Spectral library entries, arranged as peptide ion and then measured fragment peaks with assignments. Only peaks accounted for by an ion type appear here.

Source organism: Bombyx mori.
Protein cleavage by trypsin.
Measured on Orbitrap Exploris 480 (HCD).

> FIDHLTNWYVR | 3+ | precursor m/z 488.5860
159.092	85	imm W
175.120	56	y1
187.145	8	internal LT-CO
197.129	15	internal LT-H2O
215.140	13	internal LT
223.156	12	internal HL-CO
225.099	17	internal DH-CO
233.165	100	a2
251.151	17	internal HL
253.094	58	internal DH
257.162	10	y2-NH3
261.159	22	b2
274.188	36	y2
303.655	12	y4-NH3^2+
366.179	34	internal IDH
437.252	61	y3
485.256	11	a4
513.244	11	b4
536.277	10	y8-NH3^2+
544.790	9	y8^2+
623.333	28	y4
626.329	8	b5
709.373	8	b6-H2O
737.377	18	y5
821.399	19	y6-NH3
838.424	39	y6
841.418	8	b7
934.480	18	y7-NH3
951.508	24	y7
Confidence: 99%

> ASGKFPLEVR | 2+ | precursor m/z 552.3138
120.081	15	imm F
131.082	18	a2
175.120	24	y1
198.088	9	b3-H2O
274.187	20	y2
491.262	11	b5
613.369	100	y5
760.436	61	y6
945.558	9	y8
Confidence: 99%

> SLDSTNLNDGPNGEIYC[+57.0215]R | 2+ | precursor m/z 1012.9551
173.129	28	a2
175.119	29	y1
201.124	19	b2
203.067	6	internal DS
216.098	5	internal TN
228.134	6	internal NL
303.131	5	internal STN
316.152	18	b3
335.151	25	y2
403.184	5	b4
486.221	9	b5-H2O
498.214	42	y3
600.270	12	b6-H2O
611.299	22	y4
618.281	7	b6
713.351	5	b7-H2O
714.335	5	b7-NH3
731.360	11	b7
740.343	7	y5
797.365	24	y6
911.399	5	y7
1008.460	35	y8
1048.457	7	y9-NH3
1065.481	100	y9
1162.504	5	y10-H2O
1163.489	5	y10-NH3
1180.507	44	y10
1277.532	13	y11-NH3
1294.552	81	y11
1407.636	31	y12
1521.682	22	y13
1622.717	7	y14
Confidence: 99%

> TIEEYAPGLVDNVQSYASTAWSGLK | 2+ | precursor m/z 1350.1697
187.145	20	a2
215.140	18	b2
226.119	9	internal APG
243.136	6	internal IE
259.093	15	internal EE
268.167	14	internal PGL
317.220	9	y3
344.184	11	b3
367.236	9	internal PGLV
404.147	8	internal EEY-H2O
404.251	16	y4
422.157	11	internal EEY
455.217	6	b4-H2O
473.226	18	b4
482.264	12	internal PGLVD
590.335	15	y5
608.296	6	a5
618.276	10	b5-H2O
636.289	8	b5
661.376	11	y6
689.309	15	b6-H2O
707.324	10	b6
762.425	8	y7
849.453	20	y8
920.489	19	y9
997.010	40	y19^2+
1032.535	6	y20^2+
1083.552	15	y10
1170.583	24	y11
1281.622	7	y12-NH3
1298.640	29	y12
1397.705	10	y13
1511.755	19	y14
1626.782	33	y15
1725.852	20	y16
1975.001	7	y19-H2O
1993.015	100	y19
2064.056	14	y20
Confidence: 99%

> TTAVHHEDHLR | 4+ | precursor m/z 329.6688
158.093	14	y1-NH3
175.120	100	y1
185.092	11	b2-H2O
288.204	27	y2
315.156	22	y7^3+
371.858	13	y9^3+
394.698	11	y6-H2O^2+
403.699	49	y6^2+
425.264	26	y3
472.230	46	y7^2+
540.291	22	y4
669.333	30	y5
806.394	42	y6
Confidence: 99%

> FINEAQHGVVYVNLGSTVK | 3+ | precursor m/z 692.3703
233.166	100	a2
261.160	19	b2
347.230	19	y3
491.288	18	y5
718.420	24	y7
817.484	19	y8
899.467	12	y17-NH3^2+
907.971	20	y17^2+
964.520	12	y18^2+
980.552	24	y9
996.497	12	b9
1079.622	20	y10
1095.569	13	b10
1235.708	20	y12
Confidence: 99%